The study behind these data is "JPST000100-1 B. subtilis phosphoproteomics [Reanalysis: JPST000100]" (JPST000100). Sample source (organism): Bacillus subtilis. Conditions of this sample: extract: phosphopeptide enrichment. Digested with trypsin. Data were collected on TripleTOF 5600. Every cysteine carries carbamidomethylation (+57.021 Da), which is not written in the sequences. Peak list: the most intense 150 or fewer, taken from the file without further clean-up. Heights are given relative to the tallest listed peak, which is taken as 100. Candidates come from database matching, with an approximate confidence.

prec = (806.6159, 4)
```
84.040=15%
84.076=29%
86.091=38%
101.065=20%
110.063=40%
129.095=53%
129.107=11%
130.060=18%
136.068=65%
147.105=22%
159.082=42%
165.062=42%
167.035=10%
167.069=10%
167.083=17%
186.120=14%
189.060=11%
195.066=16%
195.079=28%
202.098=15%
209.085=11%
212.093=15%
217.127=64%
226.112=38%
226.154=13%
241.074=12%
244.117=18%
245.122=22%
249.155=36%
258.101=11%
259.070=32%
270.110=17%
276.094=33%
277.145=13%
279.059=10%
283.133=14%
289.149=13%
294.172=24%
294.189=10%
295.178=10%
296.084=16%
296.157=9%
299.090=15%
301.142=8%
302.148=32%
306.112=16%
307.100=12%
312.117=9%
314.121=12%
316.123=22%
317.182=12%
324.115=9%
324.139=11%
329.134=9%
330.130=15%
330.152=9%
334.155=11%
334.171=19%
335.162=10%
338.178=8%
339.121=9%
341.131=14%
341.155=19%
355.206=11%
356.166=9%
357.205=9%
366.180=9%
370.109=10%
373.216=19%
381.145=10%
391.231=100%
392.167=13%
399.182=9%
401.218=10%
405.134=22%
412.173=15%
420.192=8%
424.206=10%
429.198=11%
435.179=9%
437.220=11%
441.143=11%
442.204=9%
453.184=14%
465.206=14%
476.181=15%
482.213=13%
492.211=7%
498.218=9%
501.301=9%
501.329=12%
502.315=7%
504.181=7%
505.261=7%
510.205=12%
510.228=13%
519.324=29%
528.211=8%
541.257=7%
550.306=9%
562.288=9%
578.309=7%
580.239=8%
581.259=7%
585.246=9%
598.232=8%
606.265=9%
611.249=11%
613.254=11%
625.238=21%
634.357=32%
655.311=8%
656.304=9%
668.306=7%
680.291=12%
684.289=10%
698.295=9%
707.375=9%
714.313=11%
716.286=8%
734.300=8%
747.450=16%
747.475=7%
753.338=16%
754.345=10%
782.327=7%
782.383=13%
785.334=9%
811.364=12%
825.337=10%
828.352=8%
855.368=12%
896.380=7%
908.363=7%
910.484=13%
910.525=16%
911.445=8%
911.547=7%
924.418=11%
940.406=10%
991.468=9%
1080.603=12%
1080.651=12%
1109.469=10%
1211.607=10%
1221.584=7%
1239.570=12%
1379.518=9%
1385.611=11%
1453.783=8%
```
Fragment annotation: 391.231: y3 +PFK, 519.324: y4 +K, 634.357: y5 +D, 747.450: y6 +I, 910.484: y7 +Y, 1080.603: y9 +GL, 1453.783: y12 +EIM, 476.181: b4, 734.300: b19(3+), 259.070: b2-NH3
Assignment: M(ox)QEAS(ph)NGKDTMTGHWEIMGLYIDKPFK - speculative or M(ox)QEASNGKDT(ph)MTGHWEIMGLYIDKPFK - speculative or M(ox)QEASNGKDTMT(ph)GHWEIMGLYIDKPFK - speculative
Localization is not certain.
Observed mass: 3222.434 Da